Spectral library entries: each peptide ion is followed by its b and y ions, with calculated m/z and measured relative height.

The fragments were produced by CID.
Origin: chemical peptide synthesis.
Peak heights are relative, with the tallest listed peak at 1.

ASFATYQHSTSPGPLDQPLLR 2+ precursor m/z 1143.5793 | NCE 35
- 377.182 ... 0.01 b4
- 401.287 ... 0.01 y3
- 478.230 ... 0.02 b5
- 498.340 ... 0.09 y4
- 591.265 ... 0.02 b11++
- 626.398 ... 0.68 y5
- 641.293 ... 0.02 b6
- 647.362 ... 0.01 y12++
- 668.302 ... 0.01 b13++
- 690.878 ... 0.01 y13++
- 741.425 ... 0.08 y6
- 759.407 ... 0.02 y14++
- 769.352 ... 0.03 b7
- 773.370 ... 0.01 b15++
- 823.436 ... 0.01 y15++
- 854.509 ... 0.01 y7
- 894.913 ... 0.01 b17++
- 904.968 ... 0.06 y16++
- 906.410 ... 0.20 b8
- 943.439 ... 0.01 b18++
- 951.562 ... 0.12 y8
- 955.492 ... 0.09 y17++
- 991.010 ... 0.05 y18++
- 993.442 ... 0.15 b9
- 1008.584 ... 0.13 y9
- 1056.523 ... 0.01 b20++
- 1064.545 ... 0.11 y19++
- 1094.490 ... 0.13 b10
- 1105.636 ... 1.00 y10
- 1108.061 ... 0.04 y20++
- 1181.522 ... 0.25 b11
- 1192.668 ... 0.27 y11
- 1278.575 ... 0.01 b12
- 1293.716 ... 0.26 y12
- 1335.596 ... 0.07 b13
- 1380.748 ... 0.45 y13
- 1432.649 ... 0.01 b14
- 1517.807 ... 0.43 y14
- 1545.733 ... 0.05 b15
- 1645.866 ... 0.11 y15
- 1660.760 ... 0.59 b16
- 1788.819 ... 0.10 b17
- 1808.929 ... 0.03 y16
- 1909.977 ... 0.02 y17
- 1981.014 ... 0.01 y18
- 1998.956 ... 0.02 b19

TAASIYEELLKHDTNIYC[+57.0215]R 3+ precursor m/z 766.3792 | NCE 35
- 244.129 ... 0.08 b3
- 306.152 ... 0.02 y4++
- 331.161 ... 0.07 b4
- 335.150 ... 0.04 y2
- 363.174 ... 0.04 y5++
- 413.697 ... 0.03 y6++
- 444.245 ... 0.09 b5
- 471.211 ... 0.05 y7++
- 498.213 ... 0.22 y3
- 539.740 ... 0.31 y8++
- 603.788 ... 0.31 y9++
- 607.309 ... 0.07 b6
- 610.332 ... 0.05 b11++
- 611.297 ... 0.10 y4
- 660.330 ... 0.44 y10++
- 678.862 ... 0.14 b12++
- 716.872 ... 0.46 y11++
- 725.340 ... 0.45 y5
- 736.351 ... 1.00 b7
- 736.375 ... 1.00 b13++
- 781.393 ... 0.25 y12++
- 786.899 ... 0.19 b14++
- 826.388 ... 0.46 y6
- 843.920 ... 0.09 b15++
- 865.394 ... 0.14 b8
- 900.462 ... 0.23 b16++
- 941.415 ... 0.32 y7
- 978.478 ... 0.16 b9
- 981.994 ... 0.15 b17++
- 1062.009 ... 0.05 b18++
- 1078.474 ... 0.32 y8
- 1091.562 ... 0.09 b10
- 1098.541 ... 0.20 y18++
- 1206.568 ... 0.07 y9
- 1219.657 ... 0.03 b11
- 1319.652 ... 0.01 y10
- 1356.716 ... 0.01 b12
- 1471.743 ... 0.01 b13
- 1853.885 ... 0.01 y14

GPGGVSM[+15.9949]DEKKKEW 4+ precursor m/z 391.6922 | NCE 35
- 155.081 ... 0.04 b2
- 197.448 ... 0.01 y4+++
- 205.097 ... 0.01 y1
- 212.103 ... 0.01 b3
- 240.146 ... 0.02 y5+++
- 269.124 ... 0.01 b4
- 283.161 ... 0.01 y6+++
- 295.668 ... 0.01 y4++
- 321.503 ... 0.01 y7+++
- 334.140 ... 0.01 y2
- 359.716 ... 0.07 y5++
- 368.178 ... 0.04 b11+++
- 368.193 ... 0.04 b5
- 370.515 ... 0.01 y8+++
- 399.525 ... 0.05 y9+++
- 410.876 ... 0.01 b12+++
- 424.237 ... 0.03 y6++
- 432.548 ... 0.09 y10+++
- 451.555 ... 0.05 y11+++
- 453.891 ... 0.01 b13+++
- 455.225 ... 0.01 b6
- 462.235 ... 0.01 y3
- 470.562 ... 1.00 y12+++
- 481.751 ... 0.06 y7++
- 502.913 ... 0.05 y13+++
- 551.763 ... 0.01 b11++
- 555.268 ... 0.05 y8++
- 590.330 ... 0.01 y4
- 598.784 ... 0.16 y9++
- 602.260 ... 0.01 b7
- 615.811 ... 0.01 b12++
- 648.319 ... 0.04 y10++
- 676.829 ... 0.01 y11++
- 705.340 ... 0.01 y12++
- 717.287 ... 0.01 b8
- 718.425 ... 0.01 y5
- 846.330 ... 0.01 b9
- 847.467 ... 0.01 y6
- 962.494 ... 0.01 y7

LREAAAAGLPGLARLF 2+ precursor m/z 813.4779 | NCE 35
- 270.192 ... 0.05 b2
- 279.170 ... 0.02 y2
- 399.235 ... 0.05 b3
- 427.248 ... 0.01 b9++
- 435.271 ... 0.03 y3
- 470.272 ... 0.02 b4
- 472.290 ... 0.01 y9++
- 475.775 ... 0.01 b10++
- 504.285 ... 0.02 b11++
- 506.309 ... 0.04 y4
- 541.309 ... 0.04 b5
- 543.327 ... 0.01 y11++
- 560.827 ... 0.01 b12++
- 596.346 ... 0.02 b13++
- 612.346 ... 0.05 b6
- 614.364 ... 0.01 y13++
- 619.393 ... 0.02 y5
- 674.396 ... 0.95 b14++
- 676.414 ... 0.03 y6
- 683.383 ... 0.19 b7
- 730.938 ... 0.33 b15++
- 740.405 ... 1.00 b8
- 756.936 ... 0.15 y15++
- 773.467 ... 0.50 y7
- 853.489 ... 0.52 b9
- 886.551 ... 0.08 y8
- 943.572 ... 0.27 y9
- 950.542 ... 0.02 b10
- 1007.563 ... 0.08 b11
- 1014.609 ... 0.28 y10
- 1085.647 ... 0.24 y11
- 1120.647 ... 0.09 b12
- 1156.684 ... 0.16 y12
- 1191.684 ... 0.08 b13
- 1227.721 ... 0.21 y13
- 1347.786 ... 0.01 b14
- 1356.763 ... 0.23 y14
- 1460.870 ... 0.01 b15

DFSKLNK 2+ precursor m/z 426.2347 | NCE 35
- 147.113 ... 0.05 y1
- 239.618 ... 0.01 b4++
- 261.156 ... 0.06 y2
- 263.103 ... 0.15 b2
- 295.187 ... 0.05 y5++
- 296.160 ... 0.01 b5++
- 350.135 ... 0.03 b3
- 353.182 ... 0.01 b6++
- 368.721 ... 1.00 y6++
- 374.240 ... 0.14 y3
- 478.230 ... 0.02 b4
- 502.335 ... 0.09 y4
- 589.367 ... 0.77 y5
- 591.314 ... 0.05 b5
- 705.357 ... 0.09 b6
- 736.435 ... 0.01 y6

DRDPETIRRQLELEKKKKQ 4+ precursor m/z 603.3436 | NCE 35
- 177.792 ... 0.01 y4+++
- 194.085 ... 0.01 b3++
- 202.137 ... 0.01 y3++
- 220.490 ... 0.01 y5+++
- 266.184 ... 0.02 y4++
- 272.135 ... 0.13 b2
- 275.171 ... 0.07 y2
- 301.199 ... 0.03 y7+++
- 307.132 ... 0.01 b5++
- 330.232 ... 0.04 y5++
- 344.213 ... 0.03 y8+++
- 380.535 ... 0.02 b9+++
- 381.908 ... 0.02 y9+++
- 387.162 ... 1.00 b3
- 394.753 ... 0.01 y6++
- 403.266 ... 0.07 y3
- 414.198 ... 0.03 b7++
- 423.222 ... 0.04 b10+++
- 424.594 ... 0.03 y10+++
- 451.295 ... 0.06 y7++
- 460.916 ... 0.07 b11+++
- 476.628 ... 0.03 y11+++
- 484.215 ... 0.06 b4
- 492.249 ... 0.04 b8++
- 503.930 ... 0.18 b12+++
- 528.662 ... 0.10 y12+++
- 531.361 ... 0.23 y4
- 570.299 ... 0.39 b9++
- 572.358 ... 0.55 y9++
- 584.639 ... 0.31 b14+++
- 613.258 ... 0.15 b5
- 627.338 ... 0.67 b15+++
- 634.329 ... 0.09 b10++
- 636.388 ... 0.06 y10++
- 643.053 ... 0.06 y15+++
- 659.456 ... 0.15 y5
- 670.036 ... 0.58 b16+++
- 675.404 ... 0.84 y16+++
- 712.734 ... 0.66 b17+++
- 714.305 ... 0.13 b6
- 714.438 ... 0.13 y11++
- 755.392 ... 0.44 b12++
- 755.433 ... 0.44 b18+++
- 765.780 ... 0.11 y18+++
- 788.499 ... 0.15 y6
- 792.489 ... 0.18 y12++
- 811.934 ... 0.26 b13++
- 849.031 ... 0.06 y13++
- 876.455 ... 0.15 b14++
- 899.555 ... 0.01 y14++
- 901.583 ... 0.05 y7
- 940.503 ... 0.07 b15++
- 964.076 ... 0.02 y15++
- 983.490 ... 0.02 b8
- 1012.602 ... 0.01 y16++
- 1068.598 ... 0.01 b17++
- 1132.645 ... 0.01 b18++
- 1143.710 ... 0.01 y9
- 1148.166 ... 0.01 y18++
- 1271.768 ... 0.01 y10

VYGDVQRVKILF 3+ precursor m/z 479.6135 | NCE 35
- 166.086 ... 0.01 y1
- 263.139 ... 0.12 b2
- 279.170 ... 0.01 y2
- 310.213 ... 0.01 y5++
- 320.160 ... 0.01 b3
- 392.254 ... 0.01 y3
- 435.187 ... 0.01 b4
- 452.292 ... 0.01 y7++
- 459.246 ... 0.01 b8++
- 501.827 ... 0.05 y8++
- 520.349 ... 0.01 y4
- 523.293 ... 0.01 b9++
- 559.340 ... 0.02 y9++
- 579.835 ... 0.01 b10++
- 587.851 ... 1.00 y10++
- 619.418 ... 0.01 y5
- 636.377 ... 0.05 b11++
- 662.314 ... 0.01 b6
- 669.382 ... 0.32 y11++
- 775.519 ... 0.01 y6
- 818.416 ... 0.01 b7
- 903.577 ... 0.01 y7
- 917.484 ... 0.01 b8
- 1045.579 ... 0.01 b9

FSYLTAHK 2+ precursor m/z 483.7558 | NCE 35
- 147.113 ... 0.03 y1
- 228.632 ... 0.01 y4++
- 235.108 ... 0.22 b2
- 284.172 ... 0.05 y2
- 285.174 ... 0.01 y5++
- 355.209 ... 0.12 y3
- 366.706 ... 0.35 y6++
- 398.171 ... 0.13 b3
- 410.222 ... 0.30 y7++
- 410.703 ... 0.30 b7++
- 456.257 ... 0.49 y4
- 511.255 ... 0.05 b4
- 569.341 ... 0.49 y5
- 612.303 ... 0.02 b5
- 683.340 ... 0.02 b6
- 732.404 ... 1.00 y6
- 819.436 ... 0.25 y7
- 820.399 ... 0.25 b7

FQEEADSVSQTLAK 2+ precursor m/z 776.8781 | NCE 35
- 218.150 ... 0.01 y2
- 276.134 ... 0.32 b2
- 331.234 ... 0.10 y3
- 405.177 ... 0.18 b3
- 417.240 ... 0.01 y8++
- 432.282 ... 0.18 y4
- 510.272 ... 0.01 y10++
- 534.219 ... 0.18 b4
- 560.340 ... 0.16 y5
- 605.257 ... 0.16 b5
- 639.315 ... 0.06 y12++
- 647.372 ... 1.00 y6
- 703.344 ... 0.21 y13++
- 720.284 ... 0.31 b6
- 746.441 ... 0.43 y7
- 807.316 ... 0.06 b7
- 833.473 ... 0.58 y8
- 906.384 ... 0.35 b8
- 948.500 ... 0.66 y9
- 993.416 ... 0.13 b9
- 1019.537 ... 0.52 y10
- 1121.475 ... 0.08 b10
- 1148.579 ... 0.31 y11
- 1222.522 ... 0.05 b11
- 1277.622 ... 0.77 y12
- 1335.606 ... 0.05 b12
- 1405.681 ... 0.01 y13
- 1406.643 ... 0.13 b13